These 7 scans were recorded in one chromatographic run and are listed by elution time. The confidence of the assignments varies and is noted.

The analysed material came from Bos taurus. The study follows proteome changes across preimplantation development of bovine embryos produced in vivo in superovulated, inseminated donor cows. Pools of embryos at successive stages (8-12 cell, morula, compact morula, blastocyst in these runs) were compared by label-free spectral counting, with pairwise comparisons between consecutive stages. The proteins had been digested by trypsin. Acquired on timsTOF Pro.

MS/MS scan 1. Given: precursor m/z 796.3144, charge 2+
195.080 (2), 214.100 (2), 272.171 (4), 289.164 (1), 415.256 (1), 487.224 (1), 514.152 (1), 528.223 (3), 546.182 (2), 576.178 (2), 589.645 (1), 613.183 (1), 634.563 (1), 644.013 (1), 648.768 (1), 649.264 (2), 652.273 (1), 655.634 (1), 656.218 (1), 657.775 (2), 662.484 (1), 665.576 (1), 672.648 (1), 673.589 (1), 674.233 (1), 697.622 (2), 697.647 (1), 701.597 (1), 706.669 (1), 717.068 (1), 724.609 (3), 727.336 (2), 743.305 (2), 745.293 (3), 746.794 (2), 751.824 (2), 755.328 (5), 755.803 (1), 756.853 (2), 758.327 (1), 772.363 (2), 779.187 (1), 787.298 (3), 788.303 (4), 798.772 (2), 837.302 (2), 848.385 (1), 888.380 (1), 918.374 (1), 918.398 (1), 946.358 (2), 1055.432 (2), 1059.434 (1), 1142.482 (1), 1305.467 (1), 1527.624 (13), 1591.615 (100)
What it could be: {"M[Oxidation]MNGSHYSYSENR": 0.60, "MM[Oxidation]NGSHYSYSENR": 0.30}
Same sequence; the site is what is uncertain.
Protein: Parkinson disease protein 7 homolog (PARK7, Q5E946)
Position in protein: 133-145
Precursor neutral mass: 1590.614 Da
Peak identities for the leading candidate:
195.080 2 ?
214.100 2 ?
272.171 4 ?
289.164 1 y2
415.256 1 ?
487.224 1 y4-H2O
514.152 1 ?
528.223 3 y8^2
546.182 2 ?
576.178 2 ?
589.645 1 ?
613.183 1 ?
634.563 1 ?
644.013 1 ?
648.768 1 y11-NH3^2
649.264 2 ?
652.273 1 ?
655.634 1 ?
656.218 1 b6-H2O
657.775 2 ?
662.484 1 ?
665.576 1 ?
672.648 1 ?
673.589 1 ?
674.233 1 b6
697.622 2 ?
697.647 1 ?
701.597 1 ?
706.669 1 ?
717.068 1 ?
724.609 3 ?
727.336 2 ?
743.305 2 ?
745.293 3 ?
746.794 2 ?
751.824 2 ?
755.328 5 y6
755.803 1 ?
756.853 2 ?
758.327 1 ?
772.363 2 ?
779.187 1 ?
787.298 3 parent-H2O^2
788.303 4 ?
798.772 2 ?
837.302 2 b7
848.385 1 ?
888.380 1 ?
918.374 1 ?
918.398 1 y7
946.358 2 ?
1055.432 2 ?
1059.434 1 ?
1142.482 1 y9
1305.467 1 ?
1527.624 13 ?
1591.615 100 parent

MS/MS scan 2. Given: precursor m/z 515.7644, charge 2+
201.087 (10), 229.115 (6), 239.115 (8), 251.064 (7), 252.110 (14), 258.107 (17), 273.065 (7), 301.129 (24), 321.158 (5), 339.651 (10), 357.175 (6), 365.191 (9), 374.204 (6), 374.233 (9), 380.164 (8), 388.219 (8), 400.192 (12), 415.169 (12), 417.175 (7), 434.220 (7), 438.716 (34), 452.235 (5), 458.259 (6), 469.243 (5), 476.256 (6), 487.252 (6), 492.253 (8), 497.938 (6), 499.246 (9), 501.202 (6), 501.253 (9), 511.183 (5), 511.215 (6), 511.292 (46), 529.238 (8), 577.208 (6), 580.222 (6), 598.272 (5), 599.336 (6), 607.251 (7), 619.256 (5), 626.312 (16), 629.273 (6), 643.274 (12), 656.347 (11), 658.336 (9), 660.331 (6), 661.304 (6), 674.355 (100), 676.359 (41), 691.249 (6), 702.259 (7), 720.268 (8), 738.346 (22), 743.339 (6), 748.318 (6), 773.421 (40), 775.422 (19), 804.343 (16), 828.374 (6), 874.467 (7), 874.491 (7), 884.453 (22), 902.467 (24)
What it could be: unidentified
Precursor neutral mass: 1029.514 Da

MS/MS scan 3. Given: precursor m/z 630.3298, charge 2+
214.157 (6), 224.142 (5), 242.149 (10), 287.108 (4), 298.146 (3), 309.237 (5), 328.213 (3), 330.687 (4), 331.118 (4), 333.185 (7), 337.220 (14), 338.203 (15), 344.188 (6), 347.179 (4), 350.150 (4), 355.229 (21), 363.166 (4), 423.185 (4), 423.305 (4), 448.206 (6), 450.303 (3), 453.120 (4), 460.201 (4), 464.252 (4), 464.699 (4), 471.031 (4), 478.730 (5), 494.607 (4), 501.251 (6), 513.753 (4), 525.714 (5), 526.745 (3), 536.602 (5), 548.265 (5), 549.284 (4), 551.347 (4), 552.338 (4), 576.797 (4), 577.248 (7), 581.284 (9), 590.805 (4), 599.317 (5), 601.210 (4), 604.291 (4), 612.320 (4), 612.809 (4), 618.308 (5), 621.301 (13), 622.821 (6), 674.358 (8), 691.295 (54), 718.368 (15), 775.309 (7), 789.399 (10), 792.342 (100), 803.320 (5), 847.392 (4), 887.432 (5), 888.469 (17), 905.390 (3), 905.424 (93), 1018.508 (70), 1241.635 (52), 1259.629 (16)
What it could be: {"QLLLTNEDASR": 0.99}
Chemical formula: C52H90N16O20
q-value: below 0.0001
Protein: Sideroflexin-4 (SFXN4, Q3T0M2)
Position in protein: 43-53
Precursor neutral mass: 1258.645 Da
Stretches of unproven order: Q1-L2, E7-D8, A9-R11
Peak identities:
214.157 6 ?
224.142 5 ?
242.149 10 b2
287.108 4 ?
298.146 3 ?
309.237 5 ?
328.213 3 ?
330.687 4 ?
331.118 4 ?
333.185 7 y3
337.220 14 b3-H2O
338.203 15 b3-NH3
344.188 6 ?
347.179 4 ?
350.150 4 ?
355.229 21 b3
363.166 4 ?
423.185 4 ?
423.305 4 ?
448.206 6 ?
450.303 3 b4-H2O
453.120 4 ?
460.201 4 ?
464.252 4 ?
464.699 4 ?
471.031 4 ?
478.730 5 ?
494.607 4 ?
501.251 6 ?
513.753 4 ?
525.714 5 ?
526.745 3 ?
536.602 5 ?
548.265 5 ?
549.284 4 ?
551.347 4 b5-H2O
552.338 4 b5-NH3
576.797 4 ?
577.248 7 y5
581.284 9 ?
590.805 4 ?
599.317 5 ?
601.210 4 ?
604.291 4 ?
612.320 4 ?
612.809 4 ?
618.308 5 ?
621.301 13 ?
622.821 6 ?
674.358 8 ?
691.295 54 y6
718.368 15 ?
775.309 7 y7-NH3
789.399 10 ?
792.342 100 y7
803.320 5 ?
847.392 4 ?
887.432 5 ?
888.469 17 ?
905.390 3 ?
905.424 93 y8
1018.508 70 y9
1241.635 52 ?
1259.629 16 ?

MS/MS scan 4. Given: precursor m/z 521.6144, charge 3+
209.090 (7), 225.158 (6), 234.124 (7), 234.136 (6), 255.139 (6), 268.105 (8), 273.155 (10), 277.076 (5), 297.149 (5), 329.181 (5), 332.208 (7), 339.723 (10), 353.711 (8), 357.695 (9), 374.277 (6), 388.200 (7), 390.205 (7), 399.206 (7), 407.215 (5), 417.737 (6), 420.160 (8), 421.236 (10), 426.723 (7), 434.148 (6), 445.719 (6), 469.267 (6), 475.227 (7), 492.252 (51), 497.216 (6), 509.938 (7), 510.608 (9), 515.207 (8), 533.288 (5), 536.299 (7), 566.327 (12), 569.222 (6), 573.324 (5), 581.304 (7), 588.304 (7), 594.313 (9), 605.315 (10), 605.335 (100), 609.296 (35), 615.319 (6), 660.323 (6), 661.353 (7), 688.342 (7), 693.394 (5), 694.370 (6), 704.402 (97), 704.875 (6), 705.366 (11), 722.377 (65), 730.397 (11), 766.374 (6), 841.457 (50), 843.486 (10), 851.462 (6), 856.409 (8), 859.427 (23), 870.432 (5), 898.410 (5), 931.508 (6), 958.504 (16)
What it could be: {"HQTLELHVLYGPR": 0.90}
Chemical formula: C71H111N21O19
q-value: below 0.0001
Precursor neutral mass: 1561.821 Da
Stretches of unproven order: H1-E5, Y10-R13
Peak identities:
209.090 7 ?
225.158 6 ?
234.124 7 ?
234.136 6 ?
255.139 6 y2-NH3
268.105 8 ?
273.155 10 ?
277.076 5 ?
297.149 5 ?
329.181 5 ?
332.208 7 ?
339.723 10 ?
353.711 8 ?
357.695 9 ?
374.277 6 ?
388.200 7 ?
390.205 7 ?
399.206 7 ?
407.215 5 ?
417.737 6 ?
420.160 8 ?
421.236 10 y7^2
426.723 7 ?
434.148 6 ?
445.719 6 ?
469.267 6 y8-NH3^2
475.227 7 y4-NH3
492.252 51 y4
497.216 6 ?
509.938 7 ?
510.608 9 ?
515.207 8 ?
533.288 5 y9-H2O^2
536.299 7 b9^2
566.327 12 ?
569.222 6 ?
573.324 5 ?
581.304 7 ?
588.304 7 y5-NH3
594.313 9 ?
605.315 10 ?
605.335 100 y5
609.296 35 b5
615.319 6 ?
660.323 6 ?
661.353 7 ?
688.342 7 ?
693.394 5 ?
694.370 6 ?
704.402 97 y6
704.875 6 y12-NH3^2
705.366 11 ?
722.377 65 b6
730.397 11 ?
766.374 6 ?
841.457 50 y7
843.486 10 ?
851.462 6 ?
856.409 8 ?
859.427 23 b7
870.432 5 ?
898.410 5 ?
931.508 6 ?
958.504 16 b8

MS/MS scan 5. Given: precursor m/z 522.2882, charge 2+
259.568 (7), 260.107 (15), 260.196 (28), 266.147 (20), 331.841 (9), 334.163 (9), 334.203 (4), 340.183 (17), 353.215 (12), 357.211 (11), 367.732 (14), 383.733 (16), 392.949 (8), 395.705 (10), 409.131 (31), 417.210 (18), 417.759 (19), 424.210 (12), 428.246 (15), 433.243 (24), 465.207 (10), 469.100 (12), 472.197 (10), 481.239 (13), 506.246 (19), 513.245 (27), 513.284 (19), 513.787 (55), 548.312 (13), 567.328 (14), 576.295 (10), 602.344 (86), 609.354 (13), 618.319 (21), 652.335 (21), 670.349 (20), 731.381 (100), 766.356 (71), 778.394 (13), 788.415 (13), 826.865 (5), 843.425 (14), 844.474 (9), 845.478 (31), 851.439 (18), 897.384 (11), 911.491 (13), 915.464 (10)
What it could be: {"QALEGLGDLK": 0.30, "LQAEIDNIK": 0.25, "none of these": 0.45}
The evidence is split between these peptides.
Precursor neutral mass: 1042.562 Da
Peak identities for the leading candidate:
259.568 7 ?
260.107 15 ?
260.196 28 y2
266.147 20 ?
331.841 9 ?
334.163 9 ?
334.203 4 ?
340.183 17 ?
353.215 12 ?
357.211 11 y3-H2O
367.732 14 ?
383.733 16 ?
392.949 8 ?
395.705 10 ?
409.131 31 ?
417.210 18 ?
417.759 19 ?
424.210 12 ?
428.246 15 ?
433.243 24 ?
465.207 10 ?
469.100 12 ?
472.197 10 ?
481.239 13 b5-H2O
506.246 19 ?
513.245 27 ?
513.284 19 parent-H2O^2
513.787 55 parent-NH3^2
548.312 13 ?
567.328 14 ?
576.295 10 ?
602.344 86 y6
609.354 13 ?
618.319 21 ?
652.335 21 b7-NH3
670.349 20 ?
731.381 100 y7
766.356 71 ?
778.394 13 ?
788.415 13 ?
826.865 5 ?
843.425 14 ?
844.474 9 y8
845.478 31 ?
851.439 18 ?
897.384 11 ?
911.491 13 ?
915.464 10 ?

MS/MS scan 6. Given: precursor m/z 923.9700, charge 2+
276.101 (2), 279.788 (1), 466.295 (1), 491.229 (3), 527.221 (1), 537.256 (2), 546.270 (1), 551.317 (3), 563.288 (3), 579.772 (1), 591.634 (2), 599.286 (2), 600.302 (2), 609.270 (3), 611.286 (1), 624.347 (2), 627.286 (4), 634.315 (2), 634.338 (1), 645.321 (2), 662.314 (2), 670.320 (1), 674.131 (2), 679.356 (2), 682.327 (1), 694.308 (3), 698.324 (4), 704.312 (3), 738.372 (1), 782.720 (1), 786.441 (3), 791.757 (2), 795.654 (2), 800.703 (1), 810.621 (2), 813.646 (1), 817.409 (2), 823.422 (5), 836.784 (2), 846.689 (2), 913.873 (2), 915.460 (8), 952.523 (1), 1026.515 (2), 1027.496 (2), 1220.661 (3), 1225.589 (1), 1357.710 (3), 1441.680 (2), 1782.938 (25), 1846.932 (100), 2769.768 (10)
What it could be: {"GAM[Oxidation]LTHANIVSNASGFLK": 0.90}
Chemical formula: C80H131N23O25S
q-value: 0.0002
Protein: Long-chain-fatty-acid--CoA ligase (ACSL5, A0AAA9U1A1)
Position in protein: 303-320
Precursor neutral mass: 1845.925 Da
Stretches of unproven order: G1-M3, L4-T5, N8-V10, S11-N12, S14-K18
Peak identities:
276.101 2 b3
279.788 1 ?
466.295 1 ?
491.229 3 ?
527.221 1 ?
537.256 2 ?
546.270 1 ?
551.317 3 y5
563.288 3 b6-CH4SO
579.772 1 ?
591.634 2 ?
599.286 2 ?
600.302 2 ?
609.270 3 b6-H2O
611.286 1 ?
624.347 2 ?
627.286 4 b6
634.315 2 ?
634.338 1 ?
645.321 2 ?
662.314 2 ?
670.320 1 ?
674.131 2 ?
679.356 2 y13^2
682.327 1 ?
694.308 3 ?
698.324 4 b7
704.312 3 ?
738.372 1 ?
782.720 1 ?
786.441 3 y15^2
791.757 2 ?
795.654 2 ?
800.703 1 ?
810.621 2 ?
813.646 1 ?
817.409 2 ?
823.422 5 y8
836.784 2 ?
846.689 2 ?
913.873 2 ?
915.460 8 parent-NH3^2
952.523 1 ?
1026.515 2 ?
1027.496 2 ?
1220.661 3 y12
1225.589 1 b12
1357.710 3 y13
1441.680 2 ?
1782.938 25 ?
1846.932 100 parent
2769.768 10 ?

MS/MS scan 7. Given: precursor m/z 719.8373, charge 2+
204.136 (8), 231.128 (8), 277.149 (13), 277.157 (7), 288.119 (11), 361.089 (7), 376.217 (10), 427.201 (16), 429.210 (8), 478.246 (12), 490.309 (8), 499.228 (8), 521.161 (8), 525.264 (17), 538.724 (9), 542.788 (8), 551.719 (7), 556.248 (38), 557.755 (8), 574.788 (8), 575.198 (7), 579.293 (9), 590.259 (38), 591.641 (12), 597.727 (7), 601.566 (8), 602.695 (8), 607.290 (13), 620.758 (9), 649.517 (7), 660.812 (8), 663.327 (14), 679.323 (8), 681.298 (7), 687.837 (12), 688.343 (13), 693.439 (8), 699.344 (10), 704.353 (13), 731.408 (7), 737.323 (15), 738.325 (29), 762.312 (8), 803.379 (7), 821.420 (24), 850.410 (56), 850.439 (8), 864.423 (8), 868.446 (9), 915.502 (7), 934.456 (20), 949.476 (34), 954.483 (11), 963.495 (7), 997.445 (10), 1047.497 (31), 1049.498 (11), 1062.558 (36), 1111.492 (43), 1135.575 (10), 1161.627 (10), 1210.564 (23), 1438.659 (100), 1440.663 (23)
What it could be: {"DLVNM[Oxidation]LFYHDR": 0.99}
Chemical formula: C64H95N17O19S
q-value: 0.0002
Protein: Glycogen phosphorylase, liver form (PYGL, Q0VCM4)
Position in protein: 761-771
Precursor neutral mass: 1437.660 Da
Stretches of unproven order: D1-L2, H9-R11
Peak identities:
204.136 8 ?
231.128 8 ?
277.149 13 ?
277.157 7 ?
288.119 11 ?
361.089 7 ?
376.217 10 ?
427.201 16 y3
429.210 8 ?
478.246 12 ?
490.309 8 ?
499.228 8 y7^2
521.161 8 ?
525.264 17 b5-CH4SO
538.724 9 ?
542.788 8 ?
551.719 7 ?
556.248 38 y8^2
557.755 8 ?
574.788 8 ?
575.198 7 ?
579.293 9 ?
590.259 38 y4
591.641 12 ?
597.727 7 ?
601.566 8 ?
602.695 8 ?
607.290 13 ?
620.758 9 ?
649.517 7 ?
660.812 8 ?
663.327 14 ?
679.323 8 ?
681.298 7 ?
687.837 12 parent-CH4SO^2
688.343 13 parent-CH4SO^2+i
693.439 8 ?
699.344 10 ?
704.353 13 ?
731.408 7 ?
737.323 15 y5
738.325 29 ?
762.312 8 ?
803.379 7 ?
821.420 24 ?
850.410 56 y6
850.439 8 ?
864.423 8 ?
868.446 9 ?
915.502 7 ?
934.456 20 ?
949.476 34 ?
954.483 11 ?
963.495 7 ?
997.445 10 y7
1047.497 31 y8-CH4SO
1049.498 11 ?
1062.558 36 ?
1111.492 43 y8
1135.575 10 ?
1161.627 10 ?
1210.564 23 y9
1438.659 100 parent
1440.663 23 ?